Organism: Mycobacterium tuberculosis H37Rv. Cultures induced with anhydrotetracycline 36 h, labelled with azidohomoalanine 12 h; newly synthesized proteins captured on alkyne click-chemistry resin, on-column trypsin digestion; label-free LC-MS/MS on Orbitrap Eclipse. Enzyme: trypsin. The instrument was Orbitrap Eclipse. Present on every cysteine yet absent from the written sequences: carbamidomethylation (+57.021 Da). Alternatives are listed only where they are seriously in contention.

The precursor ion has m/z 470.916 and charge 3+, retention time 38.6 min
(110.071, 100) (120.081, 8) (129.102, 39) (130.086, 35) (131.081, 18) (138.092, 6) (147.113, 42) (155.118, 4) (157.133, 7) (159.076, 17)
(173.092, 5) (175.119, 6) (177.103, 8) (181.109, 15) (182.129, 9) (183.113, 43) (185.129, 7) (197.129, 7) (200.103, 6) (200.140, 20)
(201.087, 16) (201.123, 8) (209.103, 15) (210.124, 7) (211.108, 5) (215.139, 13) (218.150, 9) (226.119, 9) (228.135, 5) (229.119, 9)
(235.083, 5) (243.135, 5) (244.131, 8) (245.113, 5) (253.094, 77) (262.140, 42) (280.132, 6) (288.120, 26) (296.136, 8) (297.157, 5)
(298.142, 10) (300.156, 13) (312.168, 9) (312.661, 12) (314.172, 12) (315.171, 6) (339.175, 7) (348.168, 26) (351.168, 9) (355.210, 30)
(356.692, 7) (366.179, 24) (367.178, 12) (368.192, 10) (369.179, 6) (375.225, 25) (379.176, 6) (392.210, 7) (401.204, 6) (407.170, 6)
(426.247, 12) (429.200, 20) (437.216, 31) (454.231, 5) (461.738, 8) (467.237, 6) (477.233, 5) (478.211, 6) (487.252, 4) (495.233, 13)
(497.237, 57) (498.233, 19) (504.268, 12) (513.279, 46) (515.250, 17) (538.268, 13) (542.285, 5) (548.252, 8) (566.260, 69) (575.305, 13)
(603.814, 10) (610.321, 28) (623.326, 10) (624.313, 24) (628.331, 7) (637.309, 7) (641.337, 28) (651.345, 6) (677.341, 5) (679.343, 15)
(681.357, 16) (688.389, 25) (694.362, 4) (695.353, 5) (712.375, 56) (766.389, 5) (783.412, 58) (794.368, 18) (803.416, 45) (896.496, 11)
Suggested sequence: QVSAEIAAQSAHAK
Confidence in the match: 99%
Share of listed intensity explained: 56%
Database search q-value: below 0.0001
Source protein: Probable phosphomannomutase PmmA (PMM) (Phosphomannose mutase) (pmmA, O86374)
Protein positions: 449-462
Precursor neutral mass: 1409.726 Da
Order not fixed by the main ion series: Q1-V2, S3-E5
What each peak is: 110.071 -> immonium H; 129.102 -> y1-H2O; 130.086 -> y1-NH3; 131.081 -> int SA-CO; 147.113 -> y1; 157.133 -> int IA-CO; 159.076 -> int SA; 173.092 -> int AE-CO; 181.109 -> int AH-CO; 185.129 -> int IA; 200.103 -> int AQ; 200.140 -> a2; 201.087 -> int AE; 201.123 -> y2-NH3; 209.103 -> int AH; 210.124 -> b2-H2O; 211.108 -> b2-NH3; 215.139 -> int EI-CO; 218.150 -> y2; 228.135 -> b2; 243.135 -> int EI; 288.120 -> int SAE; 296.136 -> int SAH; 297.157 -> b3-H2O; 298.142 -> b3-NH3; 312.168 -> y6-H2O^2; 312.661 -> y6-NH3^2; 314.172 -> int AEI; 355.210 -> y3; 356.692 -> y7^2; 368.192 -> b4-H2O; 369.179 -> b4-NH3; 392.210 -> y8^2; 401.204 -> int SAEI; 426.247 -> y4; 487.252 -> a5; 497.237 -> b5-H2O; 504.268 -> y10-H2O^2; 513.279 -> y5; 515.250 -> b5; 610.321 -> b6-H2O; 623.326 -> y6-H2O; 624.313 -> y6-NH3; 628.331 -> b6; 641.337 -> y6; 681.357 -> b7-H2O; 694.362 -> y7-H2O; 695.353 -> y7-NH3; 712.375 -> y7; 766.389 -> y8-NH3; 783.412 -> y8; 896.496 -> y9
Likely also present: HDLAELDK [z=2] - 253.094 -> b2; 262.140 -> y2; 366.179 -> b3; 375.225 -> y3; 437.216 -> b4; 566.260 -> b5; 575.305 -> y5; 679.343 -> b6; 688.389 -> y6; 794.368 -> b7; 803.416 -> y7